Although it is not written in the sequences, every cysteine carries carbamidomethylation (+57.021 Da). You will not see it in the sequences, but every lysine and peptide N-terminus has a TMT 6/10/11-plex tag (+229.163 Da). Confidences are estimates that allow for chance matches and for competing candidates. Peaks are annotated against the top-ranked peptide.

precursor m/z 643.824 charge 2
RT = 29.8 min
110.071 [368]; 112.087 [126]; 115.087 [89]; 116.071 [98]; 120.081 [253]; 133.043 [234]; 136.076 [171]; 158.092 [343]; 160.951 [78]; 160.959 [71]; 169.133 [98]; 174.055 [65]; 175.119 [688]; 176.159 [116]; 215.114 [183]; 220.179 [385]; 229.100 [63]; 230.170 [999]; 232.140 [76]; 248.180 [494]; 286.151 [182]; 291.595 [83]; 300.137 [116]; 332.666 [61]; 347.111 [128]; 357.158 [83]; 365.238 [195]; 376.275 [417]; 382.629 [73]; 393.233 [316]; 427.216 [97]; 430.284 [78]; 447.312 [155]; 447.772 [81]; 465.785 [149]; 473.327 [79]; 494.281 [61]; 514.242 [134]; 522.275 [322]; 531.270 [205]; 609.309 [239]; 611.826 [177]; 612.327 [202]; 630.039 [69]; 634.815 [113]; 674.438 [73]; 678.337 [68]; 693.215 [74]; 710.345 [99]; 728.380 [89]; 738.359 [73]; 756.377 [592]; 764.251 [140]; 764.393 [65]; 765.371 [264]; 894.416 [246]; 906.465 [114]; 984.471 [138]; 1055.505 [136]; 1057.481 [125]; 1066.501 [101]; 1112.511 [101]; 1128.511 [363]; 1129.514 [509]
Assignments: 230.170 = whole tag, 175.119 = y1, 756.377 = b4, 158.092 = y1-NH3, 522.275 = b2, 393.233 = b1, 765.371 = y7, 120.081 = Imm-F, 894.416 = y8, 609.309 = b3, 531.270 = y5, 365.238 = a1, 215.114 = y2-NH3, 286.151 = y3-NH3, 136.076 = Imm-Y, 984.471 = b6, 1055.505 = b7, 514.242 = y5-NH3, 112.087 = Imm-R-NH3, 300.137 = int PMA, 634.815 = parent-H2O 2+, 728.380 = a4, 357.158 = int PMAG, 232.140 = y2, 738.359 = b4-H2O, 678.337 = y6, 229.100 = int PM, 494.281 = a2
Candidate sequences: {"YESFPMAGR": "firm"}
Mods: only the fixed ones
Calculated monoisotopic mass: 1285.6328 Da
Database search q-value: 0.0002
Source protein: Adenylosuccinate lyase (DQK91_02565, A0A6P1ZM09)
Protein's organism: Oceanidesulfovibrio marinus
Neutral mass: 1285.633 Da
Residues whose order the peaks leave open: P5-M6

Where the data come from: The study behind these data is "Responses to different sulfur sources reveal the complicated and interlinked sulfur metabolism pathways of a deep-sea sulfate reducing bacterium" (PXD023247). The sample originates from Oceanidesulfovibrio marinus. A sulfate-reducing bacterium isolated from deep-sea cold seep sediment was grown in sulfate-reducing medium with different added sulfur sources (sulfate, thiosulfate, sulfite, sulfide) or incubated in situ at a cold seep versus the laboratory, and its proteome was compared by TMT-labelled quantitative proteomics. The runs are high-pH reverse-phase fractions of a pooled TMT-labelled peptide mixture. Experimental condition: run type: fraction series; strain: CS1; material: cells. Peptides were produced with trypsin as the protease. Instrument: Q Exactive Plus, HCD.